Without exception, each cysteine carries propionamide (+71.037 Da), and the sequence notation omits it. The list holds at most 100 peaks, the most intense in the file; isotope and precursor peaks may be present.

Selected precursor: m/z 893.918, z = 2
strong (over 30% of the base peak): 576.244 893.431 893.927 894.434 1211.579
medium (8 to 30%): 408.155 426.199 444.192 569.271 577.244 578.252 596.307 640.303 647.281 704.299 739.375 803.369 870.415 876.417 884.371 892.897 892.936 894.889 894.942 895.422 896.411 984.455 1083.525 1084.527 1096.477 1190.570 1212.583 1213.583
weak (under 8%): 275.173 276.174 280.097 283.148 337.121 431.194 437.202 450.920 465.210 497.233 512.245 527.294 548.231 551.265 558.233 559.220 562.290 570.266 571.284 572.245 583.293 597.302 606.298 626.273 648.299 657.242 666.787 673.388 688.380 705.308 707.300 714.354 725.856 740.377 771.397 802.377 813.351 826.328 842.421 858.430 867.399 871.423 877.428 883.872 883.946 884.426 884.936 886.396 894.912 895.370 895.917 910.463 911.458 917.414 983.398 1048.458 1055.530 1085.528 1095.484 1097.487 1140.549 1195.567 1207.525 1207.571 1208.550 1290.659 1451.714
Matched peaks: 280.097 (y2 +M[+15.9949]N); 337.121 (y3 +G); 408.155 (y4 +A); 576.244 (y6 +PA); 647.281 (y7 +A); 704.299 (y8 +G); 803.369 (y9 +V); 917.414 (y10 +N); 1048.458 (y11 +M); 569.271 (b6); 640.303 (b7 +A); 739.375 (b8 +V); 870.415 (b9 +M); 984.455 (b10 +N); 1083.525 (b11 +V); 1140.549 (b12 +G); 1211.579 (b13 +A); 606.298 (b13++); 725.856 (b16++ +PAA); 512.245 (y6-CH4SO); 559.220 (y6-NH3); 551.265 (b6-H2O); 842.421 (a9); 1055.530 (a11); 444.192 (int. PAAGM[+15.9949]); 577.244 (y6 isotope); 578.252 (y6 2nd isotope); 705.308 (y8 isotope); 740.377 (b8 isotope); 871.423 (b9 isotope); 1084.527 (b11 isotope); 1085.528 (b11 2nd isotope); 1212.583 (b13 isotope); 1213.583 (b13 2nd isotope)
First choice: SGSHTVAVMNVGAPAAGM[+15.9949]N [99%]
Modifications: oxidation on M18 | Calculated monoisotopic mass: 1785.8138 Da | Share of listed intensity explained: 45% | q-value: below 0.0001 | Protein match: ATP-dependent 6-phosphofructokinase, muscle type (PFKM, P08237) | Protein's organism: Homo sapiens | Measured neutral mass: 1785.821 Da | Residues whose order the peaks leave open: S1-V6, P14-A15, M18-N19

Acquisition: organism=Homo sapiens. Cortex homogenised, sarkosyl-insoluble fraction isolated by ultracentrifugation, FASP trypsin digestion with acrylamide alkylation, C18 desalting; nanoElute C18 90 min gradient on timsTOF Pro in DDA-PASEF mode. The sample: material: cerebral cortex; clinical group: chronic traumatic encephalopathy; extract: sarkosyl-insoluble fraction. Digested with trypsin. Run on timsTOF Pro.